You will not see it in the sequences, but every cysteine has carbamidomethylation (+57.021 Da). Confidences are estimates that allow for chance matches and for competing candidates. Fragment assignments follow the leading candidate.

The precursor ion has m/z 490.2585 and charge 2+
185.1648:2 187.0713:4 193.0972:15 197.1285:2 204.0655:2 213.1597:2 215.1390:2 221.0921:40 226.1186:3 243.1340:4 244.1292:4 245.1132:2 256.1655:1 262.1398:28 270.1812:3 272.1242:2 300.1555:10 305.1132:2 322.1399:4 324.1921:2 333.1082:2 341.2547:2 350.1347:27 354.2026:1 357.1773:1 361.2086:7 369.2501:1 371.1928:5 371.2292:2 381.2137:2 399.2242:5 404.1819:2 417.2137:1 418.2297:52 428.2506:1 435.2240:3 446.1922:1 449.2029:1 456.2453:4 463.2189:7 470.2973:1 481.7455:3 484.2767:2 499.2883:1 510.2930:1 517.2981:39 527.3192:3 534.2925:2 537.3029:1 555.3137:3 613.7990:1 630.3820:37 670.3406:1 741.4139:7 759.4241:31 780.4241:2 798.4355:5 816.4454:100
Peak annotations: 262.1398 [y2 +DK]; 361.2086 [y3 +V]; 418.2297 [y4 +G]; 517.2981 [y5 +V]; 630.3820 [y6 +L]; 759.4241 [y7 +E]; 816.4454 [y8 +G]; 221.0921 [b2 +YG]; 350.1347 [b3 +E]; 463.2189 [b4 +L]; 244.1292 [y2-H2O]; 245.1132 [y2-NH3]; 499.2883 [y5-H2O]; 741.4139 [y7-H2O]; 798.4355 [y8-H2O]; 193.0972 [a2]; 322.1399 [a3]; 435.2240 [a4]; 481.7455 [precursor-NH3++]; 185.1648 [int. LV-CO]; 187.0713 [int. GE]; 213.1597 [int. LV]; 215.1390 [int. EL-CO]; 243.1340 [int. EL]; 256.1655 [int. VGV]; 270.1812 [int. LVG]; 272.1242 [int. GVD]; 300.1555 [int. GEL]; 369.2501 [int. LVGV]; 371.1928 [int. VGVD]; 399.2242 [int. GELV]
Candidates, best first:
#1 YGELVGVDK - secure, 99%
Modified residues: none; Theoretical neutral mass: 978.5022 Da; Precursor error: +0.2 ppm; Explained intensity: 90%; Bonds covered: 7 of 8; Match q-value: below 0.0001; Protein: NADH dehydrogenase [ubiquinone] 1 alpha subcomplex subunit (CTHT_0027690, G0S775); Species: Chaetomium thermophilum; Measured neutral mass: 978.502 Da; Order not shown by the fragments: D8-K9

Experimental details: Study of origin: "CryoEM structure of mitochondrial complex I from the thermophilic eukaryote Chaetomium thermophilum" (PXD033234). Species: Thermochaetoides thermophila. Conditions of this sample: material: purified mitochondrial complex I. Cleaved with trypsin. Peptides were fragmented with HCD and the spectra were recorded on Orbitrap Fusion Lumos.